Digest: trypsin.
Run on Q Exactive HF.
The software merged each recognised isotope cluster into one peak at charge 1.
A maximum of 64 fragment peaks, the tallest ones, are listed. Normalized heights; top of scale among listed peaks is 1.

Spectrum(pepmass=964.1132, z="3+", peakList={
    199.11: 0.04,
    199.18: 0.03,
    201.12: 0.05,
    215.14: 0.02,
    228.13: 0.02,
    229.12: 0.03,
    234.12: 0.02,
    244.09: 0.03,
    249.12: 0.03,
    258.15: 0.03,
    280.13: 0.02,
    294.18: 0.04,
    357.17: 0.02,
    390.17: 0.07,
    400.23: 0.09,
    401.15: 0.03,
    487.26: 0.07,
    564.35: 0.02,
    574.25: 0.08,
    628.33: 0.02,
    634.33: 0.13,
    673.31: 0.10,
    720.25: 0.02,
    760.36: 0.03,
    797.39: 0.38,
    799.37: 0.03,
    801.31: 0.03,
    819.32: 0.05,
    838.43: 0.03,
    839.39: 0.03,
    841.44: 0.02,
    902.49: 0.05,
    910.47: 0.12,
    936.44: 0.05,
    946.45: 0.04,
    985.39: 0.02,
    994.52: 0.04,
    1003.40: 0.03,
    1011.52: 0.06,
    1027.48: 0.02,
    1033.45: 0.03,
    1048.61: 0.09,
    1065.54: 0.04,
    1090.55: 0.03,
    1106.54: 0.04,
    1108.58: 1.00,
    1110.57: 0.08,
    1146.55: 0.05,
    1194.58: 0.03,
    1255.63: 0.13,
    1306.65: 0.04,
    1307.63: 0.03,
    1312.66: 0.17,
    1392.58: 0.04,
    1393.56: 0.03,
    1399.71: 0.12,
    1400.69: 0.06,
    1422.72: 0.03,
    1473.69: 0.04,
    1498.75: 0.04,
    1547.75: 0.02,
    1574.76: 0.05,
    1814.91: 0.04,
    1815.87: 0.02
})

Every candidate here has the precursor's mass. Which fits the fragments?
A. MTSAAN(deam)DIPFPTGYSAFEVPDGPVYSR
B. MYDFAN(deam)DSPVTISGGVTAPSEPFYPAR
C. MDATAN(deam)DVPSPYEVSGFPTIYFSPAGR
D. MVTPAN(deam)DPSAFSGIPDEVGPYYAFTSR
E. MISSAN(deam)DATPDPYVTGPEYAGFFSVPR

C
Matched fragment ions of the b and y series: 0 for A, 0 for B, 16 for C, 0 for D and 0 for E.

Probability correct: 0.95
What each peak is: y10 at 1108.58; y7 at 797.39; y12 at 1312.66; y6 at 634.33; y11 at 1255.63; y8 at 910.47; y13 at 1399.71; y4 at 400.23; internal PSPYE at 574.25; internal PYE at 390.17; y5 at 487.26; y9 at 1011.52; b8 at 819.32; internal EV-CO at 201.12; y9-NH3 at 994.52; b13 at 1392.58; internal PT at 199.11; y14 at 1498.75; b8-H2O at 801.31; b10 at 1003.40; y10-H2O at 1090.55; internal EV at 229.12; b4-H2O at 401.15; internal TI at 215.14; b10-H2O at 985.39; y11^2 at 628.33; b7 at 720.25